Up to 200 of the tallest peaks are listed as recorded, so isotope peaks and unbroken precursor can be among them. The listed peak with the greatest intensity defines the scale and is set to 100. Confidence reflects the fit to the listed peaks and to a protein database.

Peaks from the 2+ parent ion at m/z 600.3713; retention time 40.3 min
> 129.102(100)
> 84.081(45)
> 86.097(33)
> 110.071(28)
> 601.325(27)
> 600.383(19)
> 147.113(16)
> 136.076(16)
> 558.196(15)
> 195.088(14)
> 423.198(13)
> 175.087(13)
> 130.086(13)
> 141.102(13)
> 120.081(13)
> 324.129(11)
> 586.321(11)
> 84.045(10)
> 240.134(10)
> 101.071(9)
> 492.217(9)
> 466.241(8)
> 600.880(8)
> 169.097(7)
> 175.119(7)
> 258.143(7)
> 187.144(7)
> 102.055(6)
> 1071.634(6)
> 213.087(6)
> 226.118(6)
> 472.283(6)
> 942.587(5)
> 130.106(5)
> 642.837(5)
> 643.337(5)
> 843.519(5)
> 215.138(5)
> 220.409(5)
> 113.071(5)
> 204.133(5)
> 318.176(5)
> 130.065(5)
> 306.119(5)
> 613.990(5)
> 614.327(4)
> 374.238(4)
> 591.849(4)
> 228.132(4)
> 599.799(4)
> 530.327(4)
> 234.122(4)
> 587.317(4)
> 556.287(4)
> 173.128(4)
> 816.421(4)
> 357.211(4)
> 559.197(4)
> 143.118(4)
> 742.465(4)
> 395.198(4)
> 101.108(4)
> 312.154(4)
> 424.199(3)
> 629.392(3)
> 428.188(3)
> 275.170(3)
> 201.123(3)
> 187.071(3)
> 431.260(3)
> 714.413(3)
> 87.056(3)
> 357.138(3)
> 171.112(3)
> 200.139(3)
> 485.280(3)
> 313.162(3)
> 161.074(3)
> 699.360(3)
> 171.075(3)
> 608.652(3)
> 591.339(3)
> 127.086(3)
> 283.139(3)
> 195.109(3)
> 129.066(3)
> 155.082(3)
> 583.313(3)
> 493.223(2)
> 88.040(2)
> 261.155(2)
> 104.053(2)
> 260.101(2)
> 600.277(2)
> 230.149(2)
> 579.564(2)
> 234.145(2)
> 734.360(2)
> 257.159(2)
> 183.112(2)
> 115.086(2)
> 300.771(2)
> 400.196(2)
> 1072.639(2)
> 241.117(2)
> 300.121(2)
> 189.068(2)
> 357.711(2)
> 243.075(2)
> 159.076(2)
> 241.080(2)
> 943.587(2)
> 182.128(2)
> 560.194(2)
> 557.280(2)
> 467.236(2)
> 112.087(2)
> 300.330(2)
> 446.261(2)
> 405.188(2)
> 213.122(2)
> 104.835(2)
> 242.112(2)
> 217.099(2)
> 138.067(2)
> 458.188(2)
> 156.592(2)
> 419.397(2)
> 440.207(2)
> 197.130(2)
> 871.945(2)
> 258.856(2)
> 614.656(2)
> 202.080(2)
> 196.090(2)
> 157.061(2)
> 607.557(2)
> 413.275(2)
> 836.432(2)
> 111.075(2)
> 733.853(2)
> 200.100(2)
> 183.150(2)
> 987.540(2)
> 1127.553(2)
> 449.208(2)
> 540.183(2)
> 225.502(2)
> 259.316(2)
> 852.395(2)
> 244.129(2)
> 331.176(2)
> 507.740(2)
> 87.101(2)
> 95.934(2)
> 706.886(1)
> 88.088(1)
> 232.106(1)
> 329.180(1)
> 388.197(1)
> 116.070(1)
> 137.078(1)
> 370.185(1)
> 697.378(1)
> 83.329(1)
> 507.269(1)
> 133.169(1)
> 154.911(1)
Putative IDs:
- KEVTIVVLGNK | very strong, 99%
PTMs: none | Calculated monoisotopic mass: 1198.7285 Da | Cleavages seen: 9 of 10 | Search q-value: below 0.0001 | Protein: NF-kappa-B inhibitor-interacting Ras-like protein 2 (NKIRAS2, Q9NYR9) | Location: 111-121 | Organism: Homo sapiens | Order taken from the database: T4-I5
Interpreted peaks: 147.113 [y1] | 261.155 [y2] | 318.176 [y3] | 431.260 [y4] | 530.327 [y5] | 629.392 [y6] | 843.519 [y8] | 942.587 [y9] | 1071.634 [y10] | 258.143 [b2] | 357.211 [b3] | 129.102 [y1-H2O] | 130.086 [y1-NH3] | 244.129 [y2-NH3] | 240.134 [b2-H2O] | 241.117 [b2-NH3] | 101.108 [a1] | 230.149 [a2] | 591.849 [precursor-NH3^2+] | 84.045 [immonium E-H2O] | 84.081 [immonium K-NH3] | 86.097 [immonium L/I] | 87.056 [immonium N] | 102.055 [immonium E] | 87.101 [immonium L/I isotope] | 130.106 [y1-H2O isotope] | 943.587 [y9 isotope] | 1072.639 [y10 isotope]

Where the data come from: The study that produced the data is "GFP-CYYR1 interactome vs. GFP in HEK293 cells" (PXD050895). The specimen is from Homo sapiens. Protease: trypsin. Instrument: Q Exactive HF-X, HCD.